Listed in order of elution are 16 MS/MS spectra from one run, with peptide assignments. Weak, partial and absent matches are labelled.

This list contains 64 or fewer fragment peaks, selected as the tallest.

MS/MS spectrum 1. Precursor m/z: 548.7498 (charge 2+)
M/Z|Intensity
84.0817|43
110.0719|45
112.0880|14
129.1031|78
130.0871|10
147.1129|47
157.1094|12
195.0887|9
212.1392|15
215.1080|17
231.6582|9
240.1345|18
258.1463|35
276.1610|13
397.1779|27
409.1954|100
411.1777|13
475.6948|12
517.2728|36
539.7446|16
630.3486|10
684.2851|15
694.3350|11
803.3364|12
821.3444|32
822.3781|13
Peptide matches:
1. RHDW(+31.99)GHEK	90%
Labelled peaks: b3 (409.1954), y1-18 (129.1031), y1 (147.1129), imm(H) (110.0719), imm(K-17) (84.0817), y2-18 (258.1463), b6 (821.3444), parent-18(2+) (539.7446), b5 (684.2851), imm(R-17) (112.0880), b2-18 (276.1610), b6(2+) (411.1777), b7(2+) (475.6948), y6 (803.3364), y1-17 (130.0871), internal-GH (195.0887)

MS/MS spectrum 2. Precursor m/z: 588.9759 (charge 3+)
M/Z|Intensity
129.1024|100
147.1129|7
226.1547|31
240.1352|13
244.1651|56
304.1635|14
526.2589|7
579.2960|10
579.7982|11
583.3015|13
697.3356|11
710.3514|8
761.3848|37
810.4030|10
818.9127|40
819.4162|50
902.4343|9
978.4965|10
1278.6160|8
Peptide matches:
1. KDNSVHW(+15.99)ERPQKPK	35%
Labelled peaks: y1-18 (129.1024), y2 (244.1651), y13(2+) M+1 (819.4162), y13(2+) (818.9127), b12(2+) (761.3848), y2-18 (226.1547), parent-17(3+) (583.3015), b11(2+) (697.3356), y13-17(2+) (810.4030), b5-18 (526.2589), y1 (147.1129)

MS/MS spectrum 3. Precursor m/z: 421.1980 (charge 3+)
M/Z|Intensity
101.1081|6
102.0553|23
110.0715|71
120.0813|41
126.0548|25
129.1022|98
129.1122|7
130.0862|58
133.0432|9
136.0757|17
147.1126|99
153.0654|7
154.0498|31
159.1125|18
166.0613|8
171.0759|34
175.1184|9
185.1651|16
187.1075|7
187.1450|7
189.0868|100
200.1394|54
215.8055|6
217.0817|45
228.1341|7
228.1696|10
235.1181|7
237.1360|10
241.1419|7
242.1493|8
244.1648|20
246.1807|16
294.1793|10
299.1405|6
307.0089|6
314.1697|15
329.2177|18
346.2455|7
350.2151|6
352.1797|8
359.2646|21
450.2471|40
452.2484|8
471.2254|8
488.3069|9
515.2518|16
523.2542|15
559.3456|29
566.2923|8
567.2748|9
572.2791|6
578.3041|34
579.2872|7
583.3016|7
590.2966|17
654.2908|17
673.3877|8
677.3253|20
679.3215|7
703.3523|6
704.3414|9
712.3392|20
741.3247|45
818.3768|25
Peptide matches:
1. SENIN(+0.98)HNSAFK	90%
Labelled peaks: a2 (189.0868), y1 (147.1126), y1-18 (129.1022), imm(H) (110.0715), y1-17 (130.0862), b2 (217.0817), imm(F) (120.0813), y7 (818.3768), imm(E) (102.0553), y9(2+) (523.2542), y2 (294.1793), y4 (452.2484), y5 (566.2923), y6(2+) (352.1797), y6 (703.3523), imm(K) (101.1081)

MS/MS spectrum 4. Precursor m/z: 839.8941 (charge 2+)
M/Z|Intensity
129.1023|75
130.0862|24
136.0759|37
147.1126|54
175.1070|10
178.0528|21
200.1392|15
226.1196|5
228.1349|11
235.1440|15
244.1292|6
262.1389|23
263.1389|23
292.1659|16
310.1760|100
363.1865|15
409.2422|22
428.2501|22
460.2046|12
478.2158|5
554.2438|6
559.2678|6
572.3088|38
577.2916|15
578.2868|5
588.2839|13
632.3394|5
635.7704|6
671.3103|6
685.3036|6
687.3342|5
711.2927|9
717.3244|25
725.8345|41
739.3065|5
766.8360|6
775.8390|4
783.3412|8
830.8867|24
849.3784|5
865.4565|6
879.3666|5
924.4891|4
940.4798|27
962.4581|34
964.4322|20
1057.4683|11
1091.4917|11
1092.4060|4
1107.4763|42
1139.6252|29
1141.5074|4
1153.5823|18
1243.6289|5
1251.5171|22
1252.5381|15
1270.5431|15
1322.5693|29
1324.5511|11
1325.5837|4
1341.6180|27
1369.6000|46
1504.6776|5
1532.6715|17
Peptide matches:
1. LDKAC(+57.02)EPGVDYVYK with a sodium ion in place of a proton (+21.982 Da) (unlocalised)	90%
Labelled peaks: y2 (310.1760), y1-18 (129.1023), y1 (147.1126), b12 (1369.6000), b10 (1107.4763), y12(2+) (725.8345), y4 (572.3088), imm(Y) (136.0759), y11 (1322.5693), a12 (1341.6180), y8 (940.4798), y12-17(2+) (717.3244), parent-18(2+) (830.8867), y1-17 (130.0862), internal-YV (263.1389), y10 (1251.5171), y3 (409.2422), b4 (428.2501), b13 (1532.6715), y2-18 (292.1659), internal-YV-28 (235.1440), b11 (1270.5431), internal-KA (200.1392), b11-18 (1252.5381), b5 (588.2839), y9 (1091.4917), y13(2+) (783.3412), internal-DK (244.1292), b13(2+) (766.8360), b10(2+) (554.2438), b11(2+) (635.7704), b12(2+) (685.3036), b6 (739.3065), y5 (687.3342), a13 (1504.6776)

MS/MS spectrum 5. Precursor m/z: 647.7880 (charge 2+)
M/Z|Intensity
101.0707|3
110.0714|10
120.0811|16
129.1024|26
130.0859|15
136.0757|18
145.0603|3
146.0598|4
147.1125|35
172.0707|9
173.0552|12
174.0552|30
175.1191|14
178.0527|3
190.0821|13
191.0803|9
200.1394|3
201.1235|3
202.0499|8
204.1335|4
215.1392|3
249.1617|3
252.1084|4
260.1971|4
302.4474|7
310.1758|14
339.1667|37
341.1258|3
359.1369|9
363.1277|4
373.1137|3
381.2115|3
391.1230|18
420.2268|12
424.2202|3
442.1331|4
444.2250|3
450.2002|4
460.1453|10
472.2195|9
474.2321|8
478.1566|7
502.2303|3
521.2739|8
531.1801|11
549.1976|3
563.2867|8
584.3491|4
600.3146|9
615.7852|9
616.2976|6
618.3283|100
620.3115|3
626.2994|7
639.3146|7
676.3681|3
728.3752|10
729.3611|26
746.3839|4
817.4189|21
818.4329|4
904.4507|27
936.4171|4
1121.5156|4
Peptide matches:
1. DGW(+31.99)SAQPTC(+57.02)IK	90%
Labelled peaks: y5 (618.3283), y1 (147.1125), y8 (904.4507), y6-17 (729.3611), y1-18 (129.1024), y7 (817.4189), b3 (391.1230), y1-17 (130.0859), b2 (173.0552), y3 (420.2268), b5-18 (531.1801), b4-18 (460.1453), y6-18 (728.3752), internal-PTC(+57.02)I (472.2195), internal-PTC(+57.02) (359.1369), y5-18 (600.3146), y4 (521.2739), b4 (478.1566), a3 (363.1277), y2 (260.1971), y6 (746.3839), a2 (145.0603), b3-18 (373.1137), internal-PTC(+57.02)-18 (341.1258), b5 (549.1976), imm(Q) (101.0707)

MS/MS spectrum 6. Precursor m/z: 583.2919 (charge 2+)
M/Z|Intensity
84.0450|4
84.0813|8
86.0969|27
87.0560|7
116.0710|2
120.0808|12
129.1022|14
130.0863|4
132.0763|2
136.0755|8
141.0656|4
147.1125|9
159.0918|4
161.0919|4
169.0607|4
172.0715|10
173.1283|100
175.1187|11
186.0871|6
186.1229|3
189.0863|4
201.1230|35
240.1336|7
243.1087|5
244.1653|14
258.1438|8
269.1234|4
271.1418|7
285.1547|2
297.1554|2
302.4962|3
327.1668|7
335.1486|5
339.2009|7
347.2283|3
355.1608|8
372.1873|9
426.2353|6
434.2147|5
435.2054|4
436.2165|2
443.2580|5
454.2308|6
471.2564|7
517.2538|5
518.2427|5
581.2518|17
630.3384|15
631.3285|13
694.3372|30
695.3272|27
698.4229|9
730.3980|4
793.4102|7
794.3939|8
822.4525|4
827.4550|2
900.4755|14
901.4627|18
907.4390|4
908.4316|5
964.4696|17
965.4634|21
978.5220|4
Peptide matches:
1. SLGN(+0.98)VIM(+15.99)VC(+57.02)R	60%
2. SLGNVIM(+15.99)VC(+57.02)R picked at isotope +1	25%
Labelled peaks (first sequence): a2 (173.1283), b2 (201.1230), y5 (694.3372), imm(L/I) (86.0969), y4 (581.2518), y5-64 (630.3384), y1 (175.1187), b3 (258.1438), b4-18 (355.1608), y6 (793.4102), b3-18 (240.1336), b5-18 (454.2308), y3 (434.2147), y4-64 (517.2538), y7 (908.4316), y2 (335.1486)

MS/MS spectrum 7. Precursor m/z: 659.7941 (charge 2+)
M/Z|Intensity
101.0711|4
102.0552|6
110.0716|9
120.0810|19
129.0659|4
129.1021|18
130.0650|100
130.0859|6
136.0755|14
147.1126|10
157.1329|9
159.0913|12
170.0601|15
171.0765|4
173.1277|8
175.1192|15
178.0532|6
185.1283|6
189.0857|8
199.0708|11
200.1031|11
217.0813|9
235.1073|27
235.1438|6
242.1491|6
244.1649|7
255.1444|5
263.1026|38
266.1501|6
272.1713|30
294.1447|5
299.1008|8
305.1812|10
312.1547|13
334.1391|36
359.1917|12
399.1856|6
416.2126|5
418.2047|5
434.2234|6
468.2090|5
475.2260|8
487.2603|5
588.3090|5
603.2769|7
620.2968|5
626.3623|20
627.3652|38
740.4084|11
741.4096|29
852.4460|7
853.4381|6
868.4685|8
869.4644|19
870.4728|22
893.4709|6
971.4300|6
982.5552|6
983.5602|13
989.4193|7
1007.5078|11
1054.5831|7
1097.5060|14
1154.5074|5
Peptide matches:
1. ESLSSYW(+31.99)ESAK	30%
Labelled peaks: y1-18 (129.1021), imm(Y) (136.0755), b3-18 (312.1547), imm(W) (159.0913), b2-18 (199.0708), y1 (147.1126), y3 (305.1812), b2 (217.0813), a2 (189.0857), y8 (989.4193), a1 (102.0552), b4-18 (399.1856), y4 (434.2234), y1-17 (130.0859), y4-18 (416.2126)

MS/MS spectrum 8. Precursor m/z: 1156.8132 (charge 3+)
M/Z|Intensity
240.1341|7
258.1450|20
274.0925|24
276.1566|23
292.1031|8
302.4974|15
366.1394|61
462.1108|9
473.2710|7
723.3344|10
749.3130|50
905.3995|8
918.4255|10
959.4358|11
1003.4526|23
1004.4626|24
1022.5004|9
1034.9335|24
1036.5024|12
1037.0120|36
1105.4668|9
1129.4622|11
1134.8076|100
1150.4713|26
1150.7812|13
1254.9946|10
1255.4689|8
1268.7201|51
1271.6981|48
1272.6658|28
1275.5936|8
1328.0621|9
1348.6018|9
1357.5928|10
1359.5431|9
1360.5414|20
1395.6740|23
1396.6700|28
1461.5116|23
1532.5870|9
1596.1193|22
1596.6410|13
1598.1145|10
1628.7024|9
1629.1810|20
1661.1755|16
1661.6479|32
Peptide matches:
1. C(+57.02)N(+0.98)MGYEYSERGDAVC(+57.02)TESGWRPLPSC(+57.02)EEK	55%
2. C(+57.02)NMGYEYSERGDAVC(+57.02)TESGWRPLPSC(+57.02)EEK picked at isotope +1	5%
The 1 Da shift has two readings: isotope or deamidation.
Labelled peaks (first sequence): y6 (749.3130), b28(2+) (1661.6479), y2 (276.1566), y17(2+) (1003.4526), y2-18 (258.1450), b23(2+) (1360.5414), parent-18(3+) (1150.7812), y8 (959.4358), y12(2+) (723.3344), b26(2+) (1532.5870), y23-17(2+) (1348.6018), y22(2+) (1275.5936), b21(2+) (1255.4689)

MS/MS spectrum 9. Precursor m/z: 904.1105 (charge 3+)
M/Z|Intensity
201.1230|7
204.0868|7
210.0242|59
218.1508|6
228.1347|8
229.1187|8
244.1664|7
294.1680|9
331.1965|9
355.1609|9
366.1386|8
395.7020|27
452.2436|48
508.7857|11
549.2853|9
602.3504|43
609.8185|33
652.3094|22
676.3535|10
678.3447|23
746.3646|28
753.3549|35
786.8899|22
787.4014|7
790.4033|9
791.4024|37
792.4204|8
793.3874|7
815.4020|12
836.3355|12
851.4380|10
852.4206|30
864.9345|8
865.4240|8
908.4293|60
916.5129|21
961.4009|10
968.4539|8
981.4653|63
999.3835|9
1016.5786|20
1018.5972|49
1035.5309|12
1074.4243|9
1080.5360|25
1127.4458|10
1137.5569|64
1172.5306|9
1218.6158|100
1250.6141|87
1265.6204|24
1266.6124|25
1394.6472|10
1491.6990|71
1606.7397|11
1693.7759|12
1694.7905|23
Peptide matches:
1. HRQ(+0.98)GPVNLLSDPEQGVEVTGQYER picked at isotope +1	90%
Labelled peaks: b11 (1218.6158), y13 (1491.6990), y10 (1137.5569), y8 (981.4653), b8(2+) (452.2436), b7 M+1 (791.4024), y6 (753.3549), b11(2+) (609.8185), y7 (852.4206), y13(2+) (746.3646), b7(2+) (395.7020), y9 (1080.5360), y11 (1265.6204), y15 M+1 (1694.7905), b14(2+) (786.8899), y5 (652.3094), b9 (1016.5786), b15(2+) (815.4020), y15 (1693.7759), y14 (1606.7397), b9(2+) (508.7857), y12 (1394.6472), b6 (676.3535), b2 (294.1680), internal-PEQ (355.1609), b7 (790.4033), internal-VE (229.1187), b16(2+) (864.9345), internal-NL (228.1347), internal-LS (201.1230)

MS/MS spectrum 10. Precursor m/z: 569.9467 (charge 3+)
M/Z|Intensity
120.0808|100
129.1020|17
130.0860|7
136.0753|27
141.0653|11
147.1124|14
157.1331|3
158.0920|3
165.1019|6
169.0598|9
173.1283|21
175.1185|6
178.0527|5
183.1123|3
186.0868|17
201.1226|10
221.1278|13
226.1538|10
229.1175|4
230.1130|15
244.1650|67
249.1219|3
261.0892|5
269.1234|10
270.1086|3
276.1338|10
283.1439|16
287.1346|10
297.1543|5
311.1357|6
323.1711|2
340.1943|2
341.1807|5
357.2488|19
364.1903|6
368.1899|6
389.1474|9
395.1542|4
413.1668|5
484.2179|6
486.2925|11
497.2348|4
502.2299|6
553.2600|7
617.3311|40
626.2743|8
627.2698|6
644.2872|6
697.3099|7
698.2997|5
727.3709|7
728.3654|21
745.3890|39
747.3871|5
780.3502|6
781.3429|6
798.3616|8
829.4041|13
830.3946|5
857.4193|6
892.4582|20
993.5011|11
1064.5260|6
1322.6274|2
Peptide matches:
1. ANTVQ(+0.98)EATFQMELPK	98%
Labelled peaks: imm(F) (120.0808), y2 (244.1650), y5 (617.3311), y6 (745.3890), y6-17 (728.3654), internal-TV-28 (173.1283), y7 (892.4582), y3 (357.2488), y1-18 (129.1020), b2 (186.0868), y1 (147.1124), internal-TF-28 (221.1278), y8 (993.5011), y4 (486.2925), y2-18 (226.1538), internal-FQ (276.1338), b3 (287.1346), b3-18 (269.1234), internal-TV (201.1226), b2-17 (169.0598), internal-QME (389.1474), b8-18 (798.3616), b6-18 (626.2743), b7-18 (697.3099), y1-17 (130.0860), y6-18(2+) (364.1903), b6 (644.2872), internal-QMEL (502.2299), b4-18 (368.1899), b7-17 (698.2997), internal-ME (261.0892), b5-18 (497.2348), internal-VQ(+0.98) (229.1175), internal-TF (249.1219), internal-TV-18 (183.1123), a2 (158.0920), b3-17 (270.1086), y11 (1322.6274)

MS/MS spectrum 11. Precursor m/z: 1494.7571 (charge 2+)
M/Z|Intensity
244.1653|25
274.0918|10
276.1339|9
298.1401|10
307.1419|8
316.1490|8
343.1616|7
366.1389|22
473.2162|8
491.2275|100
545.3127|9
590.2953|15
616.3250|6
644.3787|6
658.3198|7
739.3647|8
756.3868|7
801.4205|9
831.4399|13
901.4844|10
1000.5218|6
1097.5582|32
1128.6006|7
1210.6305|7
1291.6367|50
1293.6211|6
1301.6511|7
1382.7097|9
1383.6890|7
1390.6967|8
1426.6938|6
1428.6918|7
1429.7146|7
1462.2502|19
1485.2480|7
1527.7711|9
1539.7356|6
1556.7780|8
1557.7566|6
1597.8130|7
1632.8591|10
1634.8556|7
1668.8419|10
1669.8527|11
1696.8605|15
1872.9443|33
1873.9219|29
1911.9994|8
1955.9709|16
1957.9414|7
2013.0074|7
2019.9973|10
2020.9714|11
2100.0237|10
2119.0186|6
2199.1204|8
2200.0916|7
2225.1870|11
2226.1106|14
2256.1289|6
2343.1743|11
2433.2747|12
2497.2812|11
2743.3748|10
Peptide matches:
1. LNDLNSVLVM(+15.99)PTFHVPFTDLQVPSC(+57.02)K picked at isotope +1	90%
Labelled peaks: y4 (491.2275), y11 (1291.6367), y16 (1872.9443), b10-18 (1097.5582), parent-64(2+) (1462.2502), y17-64 (1955.9709), b15 (1696.8605), y5 (590.2953), y7 (831.4399), b22-64 (2433.2747), b22 (2497.2812), y17 (2019.9973), y24-17 (2743.3748), y13 (1527.7711), b7-17 (739.3647), y2 (307.1419), y12 (1390.6967), y4-18 (473.2162), y25-18(2+) (1428.6918), b14 (1597.8130), b3 (343.1616), b7 (756.3868), parent-18(2+) (1485.2480), y18 (2119.0186)

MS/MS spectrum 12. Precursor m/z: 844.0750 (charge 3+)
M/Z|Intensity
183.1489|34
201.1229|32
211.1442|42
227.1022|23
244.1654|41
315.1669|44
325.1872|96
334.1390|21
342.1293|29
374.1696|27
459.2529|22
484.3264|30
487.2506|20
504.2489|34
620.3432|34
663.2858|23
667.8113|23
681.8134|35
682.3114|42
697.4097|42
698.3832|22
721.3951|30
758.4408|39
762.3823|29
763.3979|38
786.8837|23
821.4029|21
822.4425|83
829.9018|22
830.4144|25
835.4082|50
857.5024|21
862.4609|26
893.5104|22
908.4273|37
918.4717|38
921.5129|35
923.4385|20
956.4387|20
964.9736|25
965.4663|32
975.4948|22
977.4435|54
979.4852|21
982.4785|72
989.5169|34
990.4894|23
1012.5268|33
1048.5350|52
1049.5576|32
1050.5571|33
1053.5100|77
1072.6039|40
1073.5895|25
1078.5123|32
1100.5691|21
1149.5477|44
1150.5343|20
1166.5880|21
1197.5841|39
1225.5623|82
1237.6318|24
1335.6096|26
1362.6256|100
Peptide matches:
1. VVTFC(+57.02)DYAYNTFQVTTGGM(+15.99)VLK	20%
2. NSLFFSAQPFEITASTNN(+0.98)EGNLK	5%
3. NSLFFSAQPFEITASTN(+0.98)NEGNLK	5%
Labelled peaks (first sequence): y8 (822.4425), y8-64 (758.4408), y9 (921.5129), y6 (620.3432), y7 (721.3951)

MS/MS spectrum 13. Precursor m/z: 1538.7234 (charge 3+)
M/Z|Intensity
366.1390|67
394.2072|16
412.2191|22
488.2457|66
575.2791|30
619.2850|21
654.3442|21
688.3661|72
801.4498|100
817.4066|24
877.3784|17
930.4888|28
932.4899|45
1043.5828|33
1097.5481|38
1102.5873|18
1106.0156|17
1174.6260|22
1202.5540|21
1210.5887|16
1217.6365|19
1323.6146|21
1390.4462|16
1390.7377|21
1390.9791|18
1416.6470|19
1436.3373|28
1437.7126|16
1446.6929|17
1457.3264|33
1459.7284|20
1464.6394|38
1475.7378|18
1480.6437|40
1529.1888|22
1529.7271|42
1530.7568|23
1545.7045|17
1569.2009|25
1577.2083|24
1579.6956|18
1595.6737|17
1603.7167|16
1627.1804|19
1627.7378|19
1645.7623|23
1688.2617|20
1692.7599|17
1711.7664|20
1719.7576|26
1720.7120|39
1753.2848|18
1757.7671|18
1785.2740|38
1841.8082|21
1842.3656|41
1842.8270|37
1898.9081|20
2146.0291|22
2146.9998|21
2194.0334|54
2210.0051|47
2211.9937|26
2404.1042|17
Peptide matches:
1. LEPGKEYLIMGLDGATYDLEGHPQYLLDSNSW(+15.99)IEEMPSER picked at isotope +2	75%
2. LEPGKEYLIMGLDGATYDLEGHP(+15.99)QYLLDSNSWIEEMPSER picked at isotope +2	10%
Too few site-determining ions to place the modification firmly.
Labelled peaks (first sequence): internal-PGKEYL (688.3661), y4 (488.2457), y18 (2210.0051), y12 (1480.6437), y31(2+) (1785.2740), b9 (1043.5828), internal-PGKEY (575.2791), b8 (930.4888), y30(2+) (1719.7576), y27(2+) (1577.2083), b7 (817.4066), b38-18(2+) (2146.0291), b10 (1174.6260), internal-EPGK (412.2191), y32(2+) (1841.8082), b6 (654.3442), y22(2+) (1323.6146), y20(2+) (1202.5540), y5 (619.2850), b13 (1459.7284), y7 (877.3784), y20 (2404.1042), y13 (1595.6737)

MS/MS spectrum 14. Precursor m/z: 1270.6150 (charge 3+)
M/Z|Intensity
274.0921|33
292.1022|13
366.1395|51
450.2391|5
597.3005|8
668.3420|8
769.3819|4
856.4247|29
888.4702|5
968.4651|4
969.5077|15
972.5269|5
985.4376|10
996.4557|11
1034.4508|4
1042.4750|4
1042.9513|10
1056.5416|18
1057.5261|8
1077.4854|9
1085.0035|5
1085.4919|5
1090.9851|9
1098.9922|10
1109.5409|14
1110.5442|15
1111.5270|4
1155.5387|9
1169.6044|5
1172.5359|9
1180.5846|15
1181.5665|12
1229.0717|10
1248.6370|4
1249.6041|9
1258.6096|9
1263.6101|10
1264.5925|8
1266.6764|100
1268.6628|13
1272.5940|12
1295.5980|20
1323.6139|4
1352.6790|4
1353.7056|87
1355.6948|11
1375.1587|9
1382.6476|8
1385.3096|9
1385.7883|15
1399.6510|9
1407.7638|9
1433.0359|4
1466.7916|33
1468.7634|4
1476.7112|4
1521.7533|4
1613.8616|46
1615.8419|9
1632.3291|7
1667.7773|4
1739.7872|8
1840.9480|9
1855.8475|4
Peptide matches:
1. FATTFYQHLADSKNDN(+0.98)DNIFLSPLSISTAFAMTK	60%
2. FATTFYQHLADSKN(+0.98)DNDNIFLSPLSISTAFAMTK	30%
3. FATTFYQHLADSKNDNDN(+0.98)IFLSPLSISTAFAMTK	5%
Too few site-determining ions to place the modification firmly.
Labelled peaks (first sequence): y12 (1266.6764), y13 (1353.7056), y15 (1613.8616), y14 (1466.7916), y8 (856.4247), b11 (1295.5980), y10 (1056.5416), y9 (969.5077), b10 (1180.5846), b9 M+1 (1110.5442), b9 (1109.5409), b22(2+) (1272.5940), b8 (996.4557), b19(2+) (1098.9922), b17(2+) (985.4376), b21(2+) (1229.0717), y23-17(2+) (1249.6041), b20(2+) (1172.5359), y6 (668.3420), b12 (1382.6476), y5 (597.3005), b15 (1739.7872), y4 (450.2391), y11 (1169.6044), y7 (769.3819), a8 (968.4651)

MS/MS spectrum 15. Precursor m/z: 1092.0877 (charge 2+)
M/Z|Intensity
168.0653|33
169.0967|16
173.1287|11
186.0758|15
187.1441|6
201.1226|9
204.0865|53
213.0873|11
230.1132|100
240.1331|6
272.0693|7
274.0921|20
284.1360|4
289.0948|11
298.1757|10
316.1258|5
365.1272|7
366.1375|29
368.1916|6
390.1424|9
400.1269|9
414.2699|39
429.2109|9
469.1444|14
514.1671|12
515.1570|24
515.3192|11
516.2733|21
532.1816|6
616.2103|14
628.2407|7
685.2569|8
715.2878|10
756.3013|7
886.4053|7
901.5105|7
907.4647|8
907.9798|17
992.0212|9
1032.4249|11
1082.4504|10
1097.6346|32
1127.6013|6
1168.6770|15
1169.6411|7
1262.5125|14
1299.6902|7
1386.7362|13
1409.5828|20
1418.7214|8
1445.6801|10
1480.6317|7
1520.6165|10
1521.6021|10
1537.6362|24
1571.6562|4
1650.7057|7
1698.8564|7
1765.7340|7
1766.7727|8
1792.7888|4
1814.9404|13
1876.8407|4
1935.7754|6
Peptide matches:
1. SLPAPW(+31.99)LSMAPVSWITPGLK	80%
Labelled peaks: y4 (414.2699), y10 (1097.6346), y16(2+) (907.9798), y11 (1168.6770), y13 (1386.7362), y16 (1814.9404), y5 (515.3192), a2 (173.1287), b3 (298.1757), b2 (201.1226), y18(2+) (992.0212), internal-PW(+31.99)L (429.2109), y8 (901.5105), y12 (1299.6902)

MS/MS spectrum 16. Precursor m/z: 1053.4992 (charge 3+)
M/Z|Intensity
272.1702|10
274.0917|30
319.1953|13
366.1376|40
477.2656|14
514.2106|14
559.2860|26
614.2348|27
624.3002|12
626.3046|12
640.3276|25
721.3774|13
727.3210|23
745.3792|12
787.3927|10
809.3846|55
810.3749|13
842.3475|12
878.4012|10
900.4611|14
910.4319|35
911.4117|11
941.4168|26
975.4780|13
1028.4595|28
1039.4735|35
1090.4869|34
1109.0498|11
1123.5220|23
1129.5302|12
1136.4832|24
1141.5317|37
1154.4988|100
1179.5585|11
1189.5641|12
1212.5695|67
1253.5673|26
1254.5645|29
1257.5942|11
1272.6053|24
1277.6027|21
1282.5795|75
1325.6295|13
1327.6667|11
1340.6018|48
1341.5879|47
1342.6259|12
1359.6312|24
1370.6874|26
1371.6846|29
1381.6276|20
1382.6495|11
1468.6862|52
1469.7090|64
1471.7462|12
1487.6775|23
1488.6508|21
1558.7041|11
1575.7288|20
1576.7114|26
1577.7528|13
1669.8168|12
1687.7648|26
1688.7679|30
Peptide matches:
1. KDPEGLFLQDN(+0.98)IVAEFSVDETGQM(+15.99)SATAK picked at isotope +1	60%
2. KDPEGLFLQ(+0.98)DNIVAEFSVDETGQM(+15.99)SATAK picked at isotope +1	25%
Labelled peaks (first sequence): y11 (1154.4988), y8 (809.3846), y13 (1340.6018), y9 (910.4319), y10 (1039.4735), y16 M+1 (1688.7679), b12 (1371.6846), y12 M+1 (1254.5645), y12 (1253.5673), y16 (1687.7648), b6 (640.3276), y11-18 (1136.4832), y14 (1487.6775), y5 (477.2656), b16-18(2+) (900.4611), y10-64 (975.4780), y3 (319.1953), y8-64 (745.3792), y6 (624.3002), y21(2+) (1129.5302), y12-64 (1189.5641), b7 (787.3927)

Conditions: Sample organism: Homo sapiens. Proteolysis: trypsin. Measured on Q Exactive HF.